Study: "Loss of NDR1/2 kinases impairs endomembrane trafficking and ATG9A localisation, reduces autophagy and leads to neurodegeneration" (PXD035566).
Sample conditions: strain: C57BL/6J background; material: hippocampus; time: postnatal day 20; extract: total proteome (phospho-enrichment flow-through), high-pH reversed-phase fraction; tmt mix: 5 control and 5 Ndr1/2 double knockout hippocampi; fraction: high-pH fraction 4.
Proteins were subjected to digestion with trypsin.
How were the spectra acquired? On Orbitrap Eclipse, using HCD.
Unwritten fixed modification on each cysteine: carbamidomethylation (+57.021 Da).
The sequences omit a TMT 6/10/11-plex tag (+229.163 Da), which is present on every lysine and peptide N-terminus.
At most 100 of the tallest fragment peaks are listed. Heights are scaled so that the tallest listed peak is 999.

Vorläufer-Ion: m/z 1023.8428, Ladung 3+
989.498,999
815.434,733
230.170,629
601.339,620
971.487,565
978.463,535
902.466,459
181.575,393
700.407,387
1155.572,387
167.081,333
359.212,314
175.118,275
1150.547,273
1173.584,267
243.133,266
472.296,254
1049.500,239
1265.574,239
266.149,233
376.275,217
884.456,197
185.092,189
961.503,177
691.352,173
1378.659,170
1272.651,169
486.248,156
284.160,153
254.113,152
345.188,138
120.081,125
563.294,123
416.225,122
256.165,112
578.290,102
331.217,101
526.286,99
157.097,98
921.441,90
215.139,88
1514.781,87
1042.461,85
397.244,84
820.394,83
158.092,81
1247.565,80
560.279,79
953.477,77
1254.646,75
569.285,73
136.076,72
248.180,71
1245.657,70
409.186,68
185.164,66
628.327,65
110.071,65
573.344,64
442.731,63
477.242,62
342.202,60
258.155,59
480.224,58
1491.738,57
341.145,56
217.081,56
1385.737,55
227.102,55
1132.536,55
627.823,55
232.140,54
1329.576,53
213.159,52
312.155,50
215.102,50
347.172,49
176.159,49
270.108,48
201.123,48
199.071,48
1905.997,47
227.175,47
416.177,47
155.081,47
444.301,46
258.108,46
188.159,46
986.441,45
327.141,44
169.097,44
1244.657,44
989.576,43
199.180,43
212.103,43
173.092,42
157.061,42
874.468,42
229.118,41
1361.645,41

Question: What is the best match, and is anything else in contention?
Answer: EIEVDSSPSVLEILDTAGTEQFASM[Oxidation]R - 99%

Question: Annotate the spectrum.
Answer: 989.498 b7, 815.434 b5, 230.170 whole tag, 601.339 b3, 971.487 b7-H2O, 978.463 y9-CH4SO, 902.466 b6, 700.407 b4, 1155.572 b9-H2O, 167.081 internal SP-H2O, 359.212 b1, 175.118 y1, 1150.547 y11-CH4SO, 1173.584 b9, 243.133 internal IE, 472.296 b2, 1049.500 y10-CH4SO, 1265.574 y12-CH4SO, 266.149 internal PSV-H2O, 884.456 b6-H2O, 185.092 internal SP, 961.503 a7, 691.352 y6-CH4SO, 1378.659 y13-CH4SO, 1272.651 b10, 284.160 internal PSV, 345.188 y3-CH4SO, 120.081 imm. F, 563.294 y5-CH4SO, 416.225 y4-CH4SO, 331.217 a1, 526.286 internal PSVLE, 157.097 internal SP-CO, 921.441 y8-CH4SO, 215.139 internal IE-CO, 1514.781 b12, 1042.461 y9, 397.244 internal PSVL, 820.394 y7-CH4SO, 158.092 y1-NH3, 1254.646 b10-H2O, 409.186 y3, 185.164 internal VL-CO, 573.344 a3, 342.202 internal IEV, 258.155 y2-CH4SO, 480.224 y4, 1491.738 y14-CH4SO, 217.081 internal DT, 1385.737 b11, 1329.576 y12, 213.159 internal VL, 215.102 internal VD, 347.172 internal QFA, 201.123 internal EV-CO, 199.071 internal DT-H2O, 227.175 internal IL, 416.177 internal GTEQ, 155.081 internal TA-H2O, 444.301 a2, 258.108 internal EQ, 1244.657 a10, 199.180 internal IL-CO, 173.092 internal TA, 874.468 a6, 229.118 internal EV